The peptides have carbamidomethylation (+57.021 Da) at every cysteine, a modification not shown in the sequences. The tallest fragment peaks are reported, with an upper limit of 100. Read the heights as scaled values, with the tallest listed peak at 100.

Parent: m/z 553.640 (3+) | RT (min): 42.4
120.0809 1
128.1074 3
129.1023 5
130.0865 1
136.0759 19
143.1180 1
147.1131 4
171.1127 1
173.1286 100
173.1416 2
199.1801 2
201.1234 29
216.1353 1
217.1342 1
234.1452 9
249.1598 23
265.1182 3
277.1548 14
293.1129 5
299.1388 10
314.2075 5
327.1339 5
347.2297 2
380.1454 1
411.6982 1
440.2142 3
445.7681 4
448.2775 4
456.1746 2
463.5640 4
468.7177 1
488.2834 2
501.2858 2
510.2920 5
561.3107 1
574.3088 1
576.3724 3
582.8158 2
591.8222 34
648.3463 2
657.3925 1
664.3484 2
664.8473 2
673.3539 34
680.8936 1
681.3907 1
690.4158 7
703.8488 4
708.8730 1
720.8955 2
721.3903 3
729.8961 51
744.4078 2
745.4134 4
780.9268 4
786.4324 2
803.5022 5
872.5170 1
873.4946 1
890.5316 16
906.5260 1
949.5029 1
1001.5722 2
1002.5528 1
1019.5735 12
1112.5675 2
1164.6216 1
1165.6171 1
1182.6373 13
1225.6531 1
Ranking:
#1 SILYYESLNKTLSK, very strong
PTMs: none | Molecular formula: C76H123N17O24 | Calculated monoisotopic mass: 1657.8927 Da | Observed mass: 1657.898 Da | Order taken from the database: none
Fragment ions:
y1-H2O	129.10
y1-NH3	130.09
immonium Y	136.08
y1	147.11
a2	173.13
b2	201.12
y2-H2O	216.14
y2	234.15
internal-LY-CO	249.16
internal-YE-CO	265.12
internal-LY	277.15
internal-YE	293.11
internal-YY-CO	299.14
b3	314.21
internal-YY	327.13
y3	347.23
internal-YES	380.15
internal-LYY	440.21
y8²⁺	445.77
y4	448.28
internal-YYE	456.17
y9-H2O²⁺	501.29
y9²⁺	510.29
y5	576.37
y10-H2O²⁺	582.82
y10²⁺	591.82
y11-H2O²⁺	664.35
y11-NH3²⁺	664.85
y11²⁺	673.35
y6	690.42
y12-H2O²⁺	720.90
y12-H2O²⁺ iso1	721.39
y12²⁺	729.90
y13²⁺	786.43
y7	803.50
y8-H2O	872.52
y8	890.53
y9-H2O	1001.57
y9-NH3	1002.55
y9	1019.57
y10-H2O	1164.62
y10-NH3	1165.62
y10	1182.64

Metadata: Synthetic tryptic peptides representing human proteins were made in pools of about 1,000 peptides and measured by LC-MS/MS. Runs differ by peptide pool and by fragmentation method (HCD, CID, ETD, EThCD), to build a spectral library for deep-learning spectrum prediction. Experimental condition: run type: standard; material: synthetic tryptic peptide pool. Instrument: Orbitrap Fusion ETD; fragmentation: HCD. Sample: chemically synthesised peptides.